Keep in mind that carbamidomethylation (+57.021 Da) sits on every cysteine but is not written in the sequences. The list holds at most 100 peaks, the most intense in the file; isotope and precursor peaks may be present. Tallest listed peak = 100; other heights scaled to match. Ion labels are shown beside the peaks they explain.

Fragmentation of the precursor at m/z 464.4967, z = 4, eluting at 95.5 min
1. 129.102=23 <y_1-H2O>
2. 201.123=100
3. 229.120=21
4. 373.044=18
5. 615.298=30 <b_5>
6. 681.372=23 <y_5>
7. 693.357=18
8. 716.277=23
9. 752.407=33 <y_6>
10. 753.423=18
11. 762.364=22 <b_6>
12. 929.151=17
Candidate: KEIEDFIDLAMQFKK
Reliability: 90%
Modifications: none | Chemical formula: C85H135N19O25S | Monoisotopic mass: 1853.9597 Da | Precursor error: -1.1 ppm | Share of listed intensity explained: 38% | Cleavages seen: 4 of 14 | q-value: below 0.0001 | Protein match: Ornithine carbamoyltransferase (argF, Q8DVC9) | Organism: Streptococcus mutans | Precursor neutral mass: 1853.958 Da | Order taken from the database: K1-D5, I7-L9, M11-K15

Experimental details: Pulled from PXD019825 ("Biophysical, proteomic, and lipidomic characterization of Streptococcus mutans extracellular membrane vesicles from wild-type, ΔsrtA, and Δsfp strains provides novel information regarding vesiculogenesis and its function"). The sample originates from Streptococcus mutans serotype C. The sample: material: cytoplasmic membrane; medium: Terleckyj defined medium; genotype: sfp deletion. Proteolysis was carried out with trypsin. Spectra from Q Exactive HF.